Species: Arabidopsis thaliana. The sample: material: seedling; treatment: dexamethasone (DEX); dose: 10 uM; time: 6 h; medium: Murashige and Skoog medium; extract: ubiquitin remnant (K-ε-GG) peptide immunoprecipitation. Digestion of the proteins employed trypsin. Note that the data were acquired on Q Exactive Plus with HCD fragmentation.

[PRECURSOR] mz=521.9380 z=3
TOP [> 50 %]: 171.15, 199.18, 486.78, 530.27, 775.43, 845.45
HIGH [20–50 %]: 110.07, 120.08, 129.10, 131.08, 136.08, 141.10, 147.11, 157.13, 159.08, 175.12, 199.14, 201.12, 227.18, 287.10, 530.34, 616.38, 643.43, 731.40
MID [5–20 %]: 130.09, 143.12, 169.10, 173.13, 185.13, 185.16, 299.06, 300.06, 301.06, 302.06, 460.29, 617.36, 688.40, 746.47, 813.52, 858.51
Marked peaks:
| m/z | ion |
|---|---|
| 175.12 | y1 |
| 530.27 | y5 |
| 227.18 | b2 |
| 199.18 | a2 |
Suggested sequence: LIASK[GG]M[Oxidation]M[Oxidation]LPGSNR, 90%
PTMs: a diglycine remnant of ubiquitin on K5, oxidation on M6 and oxidation on M7
Calculated monoisotopic mass: 1562.7909 Da
Error: +0.8 ppm
Explained intensity: 15%
Backbone bonds with an ion: 3 of 12
Taxon: Arabidopsis thaliana
Order taken from the database: A3-L8, P9-N12